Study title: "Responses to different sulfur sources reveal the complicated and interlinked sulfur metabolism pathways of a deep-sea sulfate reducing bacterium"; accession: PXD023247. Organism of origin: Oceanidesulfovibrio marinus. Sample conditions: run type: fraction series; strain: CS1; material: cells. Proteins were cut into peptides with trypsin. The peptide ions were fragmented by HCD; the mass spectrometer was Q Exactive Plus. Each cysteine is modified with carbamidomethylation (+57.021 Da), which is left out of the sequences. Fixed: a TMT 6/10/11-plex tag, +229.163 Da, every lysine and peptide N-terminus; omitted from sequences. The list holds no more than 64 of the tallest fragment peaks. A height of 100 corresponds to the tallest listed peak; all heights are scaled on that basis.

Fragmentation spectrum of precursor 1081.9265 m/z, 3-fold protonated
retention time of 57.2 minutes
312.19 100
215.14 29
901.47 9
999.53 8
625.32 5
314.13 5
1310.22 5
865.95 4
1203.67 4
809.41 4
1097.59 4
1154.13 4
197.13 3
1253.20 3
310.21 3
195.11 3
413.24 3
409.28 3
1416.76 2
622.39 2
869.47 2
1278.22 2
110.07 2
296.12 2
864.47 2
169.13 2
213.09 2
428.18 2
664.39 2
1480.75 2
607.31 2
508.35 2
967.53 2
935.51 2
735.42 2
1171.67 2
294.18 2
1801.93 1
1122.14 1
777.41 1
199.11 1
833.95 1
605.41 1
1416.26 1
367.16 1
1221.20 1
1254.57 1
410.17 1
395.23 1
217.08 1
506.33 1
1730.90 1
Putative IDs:
1. GTYLAEAM[+15.9949]GDLIHLAPVPVLVVNPDTPPV | very high
Modifications: oxidation on M8; Calculated monoisotopic mass: 3242.7464 Da; Error: +3.5 ppm; Bond coverage: 17 of 28; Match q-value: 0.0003; Taxon: Oceanidesulfovibrio marinus; Order not fixed by the main ion series: G1-L4, M8-I12, P16-V17, P18-V19, P24-D25, P28-V29
Explained peaks:
312.19 100 y3
215.14 29 y2
901.47 9 b15(2+)
999.53 8 b17(2+)
625.32 5 y6
314.13 5 int PDT
1310.22 5 b23(2+)
865.95 4 b14(2+)
1203.67 4 b21(2+)
809.41 4 b13(2+)
1097.59 4 b19(2+)
1154.13 4 b20(2+)
197.13 3 y2-H2O
1253.20 3 b22(2+)
310.21 3 int PVL
195.11 3 int PP
413.24 3 y4
409.28 3 int VPVL
1416.76 2 b12-CH4SO
622.39 2 int PVLVVN
869.47 2 ?
1278.22 2 ?
110.07 2 imm H
296.12 2 int PDT-H2O
864.47 2 b6
169.13 2 ?
213.09 2 int PD
428.18 2 int NPDT
664.39 2 b4
1480.75 2 b12
607.31 2 y6-H2O
508.35 2 int PVLVV
967.53 2 ?
935.51 2 b7
735.42 2 b5
1171.67 2 ?
294.18 2 y3-H2O
1801.93 1 b15
1122.14 1 ?
777.41 1 ?
199.11 1 int TP
833.95 1 ?
605.41 1 ?
1416.26 1 b25(2+)
367.16 1 ?
1221.20 1 ?
1254.57 1 ?
410.17 1 ?
395.23 1 y4-H2O
217.08 1 int DT
506.33 1 int PVPVL
1730.90 1 b14